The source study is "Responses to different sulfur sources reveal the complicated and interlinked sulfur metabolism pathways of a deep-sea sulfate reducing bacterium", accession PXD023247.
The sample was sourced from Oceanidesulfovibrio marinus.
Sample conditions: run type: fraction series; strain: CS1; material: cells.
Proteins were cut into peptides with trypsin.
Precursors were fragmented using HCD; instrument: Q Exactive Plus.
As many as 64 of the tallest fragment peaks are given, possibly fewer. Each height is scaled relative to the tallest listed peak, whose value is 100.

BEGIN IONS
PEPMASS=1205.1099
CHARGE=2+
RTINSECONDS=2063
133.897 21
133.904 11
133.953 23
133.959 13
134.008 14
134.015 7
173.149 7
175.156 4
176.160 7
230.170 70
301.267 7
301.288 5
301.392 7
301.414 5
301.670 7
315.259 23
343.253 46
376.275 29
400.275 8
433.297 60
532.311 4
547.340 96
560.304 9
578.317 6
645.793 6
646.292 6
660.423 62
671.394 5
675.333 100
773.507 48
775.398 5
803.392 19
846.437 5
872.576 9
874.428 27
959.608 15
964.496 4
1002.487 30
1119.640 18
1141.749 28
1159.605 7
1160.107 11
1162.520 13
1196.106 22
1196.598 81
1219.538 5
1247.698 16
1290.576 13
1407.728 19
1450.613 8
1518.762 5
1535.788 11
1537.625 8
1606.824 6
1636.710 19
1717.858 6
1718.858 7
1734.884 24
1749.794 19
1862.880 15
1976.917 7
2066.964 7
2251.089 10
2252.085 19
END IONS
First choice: [TMT6plex]-IGC[Carbamidomethyl]DQAQC[Carbamidomethyl]GAC[Carbamidomethyl]SVIINGK[TMT6plex] (near certain, 99%)
Molecular formula: C93[13C]8H171N27[15N]2O32S3; Precursor error: +1.5 ppm; Share of listed intensity explained: 80%; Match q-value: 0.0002
Explained peaks: {"y1": 376.275, "y2": 433.297, "y3": 547.340, "y4": 660.423, "y5": 773.507, "y6": 872.576, "y7": 959.608, "y8": 1119.640, "y10": 1247.698, "y11": 1407.728, "y12": 1535.788, "y13": 1606.824, "y14": 1734.884, "y17": 2066.964, "b1": 343.253, "b2": 400.275, "b3": 560.304, "b4": 675.333, "b5": 803.392, "b6": 874.428, "b7": 1002.487, "b8": 1162.520, "b9": 1219.538, "b10": 1290.576, "b11": 1450.613, "b12": 1537.625, "b13": 1636.710, "b14": 1749.794, "b15": 1862.880, "b16": 1976.917, "y12-NH3": 1518.762, "y14-NH3": 1717.858, "a1": 315.259, "a3": 532.311, "a5": 775.398, "a6": 846.437, "prec-H2O²⁺": 1196.106, "prec-NH3²⁺": 1196.598, "whole tag": 230.170, "y14-NH3+i": 1718.858}